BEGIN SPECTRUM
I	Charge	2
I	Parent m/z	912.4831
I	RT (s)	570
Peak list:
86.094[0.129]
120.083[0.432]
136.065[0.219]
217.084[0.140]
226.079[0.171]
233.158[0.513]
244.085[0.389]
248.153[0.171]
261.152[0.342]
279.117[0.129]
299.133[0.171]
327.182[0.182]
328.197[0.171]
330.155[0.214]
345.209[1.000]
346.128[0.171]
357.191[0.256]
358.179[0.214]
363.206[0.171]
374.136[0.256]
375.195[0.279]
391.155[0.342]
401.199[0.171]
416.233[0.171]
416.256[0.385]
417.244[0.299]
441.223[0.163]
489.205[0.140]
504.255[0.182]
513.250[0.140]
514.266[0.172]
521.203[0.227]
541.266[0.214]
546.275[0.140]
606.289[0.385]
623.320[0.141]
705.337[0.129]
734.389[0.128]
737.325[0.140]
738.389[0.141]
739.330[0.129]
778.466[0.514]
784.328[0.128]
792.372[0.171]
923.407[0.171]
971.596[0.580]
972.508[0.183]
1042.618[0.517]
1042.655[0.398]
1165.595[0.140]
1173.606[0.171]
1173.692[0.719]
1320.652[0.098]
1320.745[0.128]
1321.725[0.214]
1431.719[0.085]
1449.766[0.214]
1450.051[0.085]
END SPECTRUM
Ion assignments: 345.209 (y3), 416.256 (y4), 971.596 (y9), 1042.618 (y10), 1320.745 (y12), 1449.766 (y13), 375.195 (b3), 504.255 (b4), 357.191 (b3-H2O), 358.179 (b3-NH3), 923.407 (b8-NH3), 86.094 (Imm-L/I), 120.083 (Imm-F)
Assignment: FLNEFMASELLLAPTK, 0.90
Modifications: none; Calculated monoisotopic mass: 1822.9539 Da; Precursor mass error: -1.2 ppm; Cleavages seen: 6 of 15; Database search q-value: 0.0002; Precursor neutral mass: 1822.952 Da; Order taken from the database: F1-N3, F5-M6, S8-L12, P14-K16

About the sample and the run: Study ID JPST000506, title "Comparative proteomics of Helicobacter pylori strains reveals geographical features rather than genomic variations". The sample: organism: Helicobacter pylori. The sample was digested using trypsin.